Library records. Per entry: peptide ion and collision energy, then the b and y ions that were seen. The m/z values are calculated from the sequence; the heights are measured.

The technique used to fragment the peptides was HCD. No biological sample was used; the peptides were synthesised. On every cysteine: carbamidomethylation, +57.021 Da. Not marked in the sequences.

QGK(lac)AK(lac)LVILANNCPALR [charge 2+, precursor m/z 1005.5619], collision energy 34
175.1190; 0.57 "y1" | 186.0873; 0.11 "b2" | 288.2030; 0.04 "y2" | 359.2401; 0.06 "y3" | 386.2034; 1.00 "b3" | 456.2929; 0.46 "y4"
457.2405; 0.82 "b4" | 657.3566; 0.26 "b5" | 770.4407; 0.24 "b6" | 869.5091; 0.21 "b7" | 982.5931; 0.08 "b8"

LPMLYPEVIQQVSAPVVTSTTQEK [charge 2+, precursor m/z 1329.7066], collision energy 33
147.1128; 0.22 "y1" | 211.1441; 0.31 "b2" | 342.1846; 1.00 "b3" | 455.2686; 0.64 "b4" | 606.3093; 0.20 "y5" | 618.3320; 0.36 "b5"
693.3414; 0.28 "y6" | 794.3890; 0.36 "y7" | 943.4957; 0.24 "b8" | 1089.5786; 0.70 "y10" | 1160.6157; 0.89 "y11" | 1247.6478; 0.58 "y12"

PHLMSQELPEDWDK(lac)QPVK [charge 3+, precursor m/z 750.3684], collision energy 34
147.1128; 0.32 "y1" | 235.1190; 0.57 "b2" | 246.1812; 0.06 "y2" | 343.2340; 0.69 "y3" | 348.2030; 0.26 "b3" | 412.1920; 0.10 "b7(2+)"
471.2926; 0.08 "y4" | 479.2435; 0.19 "b4" | 566.2755; 0.12 "b5" | 657.3223; 0.29 "y10(2+)" | 671.4086; 0.29 "y5" | 694.3341; 0.30 "b6"
786.4356; 0.33 "y6" | 823.3767; 1.00 "b7" | 936.4608; 0.44 "b8" | 972.5149; 0.22 "y7" | 1087.5419; 0.39 "y8" | 1216.5845; 0.22 "y9"
1277.5830; 0.09 "b11" | 1313.6372; 0.65 "y10" | 1578.6893; 0.04 "b13"

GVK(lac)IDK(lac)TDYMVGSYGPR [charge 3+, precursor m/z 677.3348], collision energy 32
157.0972; 0.24 "b2" | 165.1002; 0.02 "y3(2+)" | 175.1190; 0.07 "y1" | 272.1717; 0.08 "y2" | 290.1479; 0.02 "y5(2+)" | 329.1932; 0.16 "y3"
357.2133; 0.36 "b3" | 393.2238; 0.03 "b6(2+)" | 433.7131; 0.01 "y8(2+)" | 443.7477; 0.03 "b7(2+)" | 470.2973; 0.10 "b4" | 492.2565; 0.12 "y4"
501.2611; 0.01 "b8(2+)" | 579.2885; 0.17 "y5" | 582.7928; 0.01 "b9(2+)" | 585.3243; 0.05 "b5" | 636.3100; 1.00 "y6" | 735.3784; 0.55 "y7"
785.4404; 0.10 "b6" | 866.4189; 0.24 "y8" | 886.4880; 0.03 "b7" | 928.4427; 0.01 "b16(2+)" | 937.4537; 0.01 "y15(2+)" | 1001.5150; 0.13 "b8"
1029.4822; 0.12 "y9" | 1144.5092; 0.03 "y10" | 1164.5782; 0.07 "b9" | 1245.5569; 0.03 "y11" | 1295.6188; 0.02 "b10" | 1394.6871; 0.01 "b11"

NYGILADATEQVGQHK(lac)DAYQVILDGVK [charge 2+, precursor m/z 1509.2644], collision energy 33
147.1128; 0.26 "y1" | 278.1135; 0.64 "b2" | 303.2027; 0.58 "y3" | 335.1350; 1.00 "b3" | 418.2296; 0.30 "y4" | 448.2191; 0.40 "b4"
531.3137; 0.50 "y5" | 561.3031; 0.17 "b5" | 644.3978; 0.26 "y6" | 743.4662; 0.21 "y7" | 899.4420; 0.09 "b16(2+)" | 1105.6252; 0.11 "y10"
1220.6521; 0.12 "y11" | 1557.8271; 0.10 "y13"

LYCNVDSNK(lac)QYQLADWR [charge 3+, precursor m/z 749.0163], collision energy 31
175.1190; 0.61 "y1" | 277.1547; 0.18 "b2" | 361.1983; 1.00 "y2" | 476.2252; 0.21 "y3" | 547.2623; 0.50 "y4" | 551.2283; 0.03 "b4"
583.7610; 0.01 "b9(2+)" | 640.3251; 0.01 "y9(2+)" | 647.7902; 0.02 "b10(2+)" | 660.3464; 0.57 "y5" | 740.8626; 0.04 "y11(2+)" | 765.3236; 0.01 "b6"
788.4050; 0.37 "y6" | 951.4683; 0.50 "y7" | 1079.5269; 0.11 "y8" | 1279.6429; 0.02 "y9" | 1480.7179; 0.01 "y11"

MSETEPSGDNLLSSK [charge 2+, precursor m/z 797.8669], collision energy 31
147.1128; 0.28 "y1" | 219.0798; 0.15 "b2" | 234.1448; 0.14 "y2" | 321.1768; 0.14 "y3" | 348.1224; 0.13 "b3" | 434.2609; 0.11 "y4"
449.1701; 0.07 "b4" | 509.2642; 0.12 "y10(2+)" | 578.2126; 0.01 "b5" | 661.3879; 0.08 "y6" | 732.3466; 0.07 "y14(2+)" | 833.4363; 0.03 "y8"
920.4683; 0.06 "y9" | 1017.5211; 1.00 "y10" | 1146.5637; 0.01 "y11" | 1247.6113; 0.08 "y12" | 1448.6210; 0.01 "b14"

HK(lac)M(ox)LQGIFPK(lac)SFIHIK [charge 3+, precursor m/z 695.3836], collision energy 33
147.1128; 0.21 "y1" | 243.1125; 0.03 "b3(2+)" | 260.1969; 0.11 "y2" | 338.1823; 0.09 "b2" | 363.6838; 0.10 "b5(2+)" | 392.1945; 0.28 "b6(2+)"
397.2558; 0.16 "y3" | 485.2177; 0.09 "b3" | 521.3082; 0.54 "y8(2+)" | 594.8424; 0.14 "y9(2+)" | 598.3018; 0.08 "b4" | 657.4083; 0.08 "y5"
726.3604; 0.24 "b5" | 744.4403; 0.18 "y6" | 783.3818; 0.61 "b6" | 896.4658; 0.41 "b7" | 944.5564; 0.12 "y7" | 1041.6091; 1.00 "y8"
1043.5343; 0.09 "b8" | 1188.6776; 0.28 "y9"

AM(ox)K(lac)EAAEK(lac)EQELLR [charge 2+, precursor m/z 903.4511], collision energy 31
175.1190; 1.00 "y1" | 219.0798; 0.16 "b2" | 288.2030; 0.23 "y2" | 401.2871; 0.14 "y3" | 419.1959; 0.53 "b3" | 494.2771; 0.05 "y7(2+)"
530.3297; 0.34 "y4" | 548.2385; 0.23 "b4" | 619.2756; 0.13 "b5" | 658.3882; 0.15 "y5" | 690.3127; 0.17 "b6" | 787.4308; 0.49 "y6"
794.4149; 0.05 "y12(2+)" | 816.3953; 0.04 "b13(2+)" | 819.3553; 0.04 "b7" | 987.5469; 0.52 "y7" | 1019.4714; 0.03 "b8" | 1116.5895; 0.43 "y8"
1187.6266; 0.71 "y9" | 1258.6637; 0.82 "y10" | 1387.7063; 0.44 "y11" | 1587.8224; 0.15 "y12" | 1734.8578; 0.01 "y13"

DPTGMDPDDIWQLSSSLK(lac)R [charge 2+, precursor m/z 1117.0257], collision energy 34
175.1190; 0.40 "y1" | 213.0870; 0.29 "b2" | 314.1347; 0.34 "b3" | 371.1561; 0.25 "b4" | 375.2350; 0.10 "y2" | 488.3191; 0.06 "y3"
502.1966; 0.37 "b5" | 575.3511; 0.12 "y4" | 617.2236; 0.24 "b6" | 662.3832; 0.18 "y5" | 749.4152; 0.66 "y6" | 862.4993; 0.47 "y7"
990.5579; 0.50 "y8" | 1057.4143; 0.10 "b10" | 1176.6372; 0.87 "y9" | 1289.7212; 0.42 "y10" | 1404.7482; 0.23 "y11" | 1519.7751; 0.08 "y12"
1616.8279; 1.00 "y13" | 1731.8549; 0.15 "y14"

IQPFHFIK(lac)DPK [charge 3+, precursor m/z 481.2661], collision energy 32
147.1128; 0.16 "y1" | 242.1499; 0.17 "b2" | 244.1656; 1.00 "y2" | 385.7029; 0.01 "b6(2+)" | 478.7636; 0.06 "y7(2+)" | 542.3029; 0.01 "b8(2+)"
552.2979; 0.02 "y8(2+)" | 559.3086; 0.05 "y4" | 600.8242; 0.12 "y9(2+)" | 648.3428; 0.01 "b10(2+)" | 672.3926; 0.04 "y5" | 770.3984; 0.01 "b6"
819.4611; 0.10 "y6" | 956.5200; 0.05 "y7" | 1103.5884; 0.01 "y8" | 1198.6255; 0.01 "b9"

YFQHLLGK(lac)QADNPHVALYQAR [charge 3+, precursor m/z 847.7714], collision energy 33
175.1190; 0.20 "y1" | 246.1561; 0.05 "y2" | 311.1390; 0.11 "b2" | 374.2146; 0.10 "y3" | 439.1976; 0.10 "b3" | 479.2669; 0.24 "y8(2+)"
527.7933; 0.35 "y9(2+)" | 530.2847; 0.04 "b8(2+)" | 537.2780; 0.18 "y4" | 576.2565; 0.19 "b4" | 584.8147; 0.03 "y10(2+)" | 594.3140; 0.03 "b9(2+)"
642.3282; 0.04 "y11(2+)" | 650.3621; 0.18 "y5" | 677.8467; 0.09 "y12(2+)" | 689.3406; 0.40 "b5" | 721.3992; 1.00 "y6" | 741.8760; 0.07 "y13(2+)"
744.3675; 0.03 "b12(2+)" | 802.4246; 0.21 "b6" | 820.4676; 0.62 "y7" | 841.9341; 0.10 "y14(2+)" | 859.4461; 0.08 "b7" | 861.4233; 0.11 "b14(2+)"
870.4448; 0.43 "y15(2+)" | 926.9869; 0.46 "y16(2+)" | 957.5265; 0.28 "y8" | 983.5289; 0.24 "y17(2+)" | 1052.0583; 0.20 "y18(2+)" | 1054.5792; 0.58 "y9"
1059.5621; 0.12 "b8" | 1168.6222; 0.20 "y10" | 1187.6207; 0.06 "b9" | 1283.6492; 0.17 "y11" | 1354.6863; 0.17 "y12" | 1373.6848; 0.11 "b11"
1482.7448; 0.09 "y13" | 1487.7278; 0.14 "b12" | 1739.8823; 0.03 "y15"